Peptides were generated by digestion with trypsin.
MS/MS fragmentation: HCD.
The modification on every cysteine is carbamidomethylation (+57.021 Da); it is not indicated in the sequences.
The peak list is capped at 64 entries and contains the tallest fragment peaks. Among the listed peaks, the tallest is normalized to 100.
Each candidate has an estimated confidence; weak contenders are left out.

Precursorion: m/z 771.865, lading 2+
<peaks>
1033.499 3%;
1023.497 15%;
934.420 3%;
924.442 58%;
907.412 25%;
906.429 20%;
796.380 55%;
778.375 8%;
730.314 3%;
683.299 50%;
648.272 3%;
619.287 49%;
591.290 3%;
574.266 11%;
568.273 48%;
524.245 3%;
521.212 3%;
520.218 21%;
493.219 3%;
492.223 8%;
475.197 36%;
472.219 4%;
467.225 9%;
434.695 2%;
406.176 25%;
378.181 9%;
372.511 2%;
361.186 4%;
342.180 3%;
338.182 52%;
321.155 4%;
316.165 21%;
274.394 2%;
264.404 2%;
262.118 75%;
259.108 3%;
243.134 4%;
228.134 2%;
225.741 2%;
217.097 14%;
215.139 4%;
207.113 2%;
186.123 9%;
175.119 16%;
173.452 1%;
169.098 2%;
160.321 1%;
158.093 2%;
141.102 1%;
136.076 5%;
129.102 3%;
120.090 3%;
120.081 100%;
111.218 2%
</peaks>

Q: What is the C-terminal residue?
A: R (arginine).

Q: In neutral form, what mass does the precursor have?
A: 1541.715 Da = 2 × (m/z − 1.00728).

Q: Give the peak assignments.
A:
175.119 y1
338.182 y2
467.225 y3
568.273 y4
683.299 y5
796.380 y6
924.442 y7
259.108 b2
406.176 b3
520.218 b4
619.287 b5
158.093 y1-NH3
321.155 y2-NH3
778.375 y6-H2O
906.429 y7-H2O
907.412 y7-NH3
730.314 b6-NH3
378.181 a3
492.223 a4
591.290 a5
228.134 internal VQ
262.118 internal FN
342.180 internal NVQ
361.186 internal FNV
120.081 imm. F
136.076 imm. Y

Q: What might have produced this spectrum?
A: [Gln->pyro-Glu]-QFFNVQLDTEYR
Confidence: 99%

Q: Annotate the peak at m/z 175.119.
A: m/z 175.119 corresponds to y1, i.e. the last residue (R), charge 1+.